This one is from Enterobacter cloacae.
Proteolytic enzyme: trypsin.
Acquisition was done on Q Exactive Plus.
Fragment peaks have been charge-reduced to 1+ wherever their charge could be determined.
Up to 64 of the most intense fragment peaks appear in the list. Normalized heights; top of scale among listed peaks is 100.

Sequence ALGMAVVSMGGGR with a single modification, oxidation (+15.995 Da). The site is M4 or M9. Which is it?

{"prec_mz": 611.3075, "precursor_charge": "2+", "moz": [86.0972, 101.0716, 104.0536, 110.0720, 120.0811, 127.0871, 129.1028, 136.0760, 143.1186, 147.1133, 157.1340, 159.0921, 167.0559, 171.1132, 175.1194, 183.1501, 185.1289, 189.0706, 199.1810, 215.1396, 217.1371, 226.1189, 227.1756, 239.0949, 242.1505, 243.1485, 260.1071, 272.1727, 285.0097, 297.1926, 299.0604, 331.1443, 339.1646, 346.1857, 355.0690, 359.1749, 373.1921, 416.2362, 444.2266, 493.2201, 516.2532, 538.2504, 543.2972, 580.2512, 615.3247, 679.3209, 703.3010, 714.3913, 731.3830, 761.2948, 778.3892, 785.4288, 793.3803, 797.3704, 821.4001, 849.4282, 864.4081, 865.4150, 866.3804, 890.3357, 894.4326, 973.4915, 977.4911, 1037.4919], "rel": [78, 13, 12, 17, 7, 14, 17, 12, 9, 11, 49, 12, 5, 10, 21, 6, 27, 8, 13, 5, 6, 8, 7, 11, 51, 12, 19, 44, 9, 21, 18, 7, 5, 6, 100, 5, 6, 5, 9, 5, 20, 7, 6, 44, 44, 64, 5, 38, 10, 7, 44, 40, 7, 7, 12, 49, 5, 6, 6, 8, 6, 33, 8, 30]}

Putting the modification on M9 matches y6 at 580.2512, y7 at 679.3209 and y9 at 849.4282; putting it on M4 does not. The site is M9: ALGMAVVSM[Oxidation]GGGR.

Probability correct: 0.99
Identified fragments:
immonium L/I 86.10
immonium M 104.05
int(LG-28) 143.12
a2 157.13
int(LG) 171.11
y1 175.12
b2 185.13
int(GM) 189.07
b3 242.15
int(GMA) 260.11
y4 346.19
int(GMAV) 359.17
b4 373.19
a5 416.24
b5 444.23
y5 493.22
y6-64 516.25
b6 543.30
y6 580.25
y7-64 615.32
y7 679.32
y8-64 714.39
y8 778.39
y9-64 785.43
y9 849.43
y11-64 973.49
y11 1037.49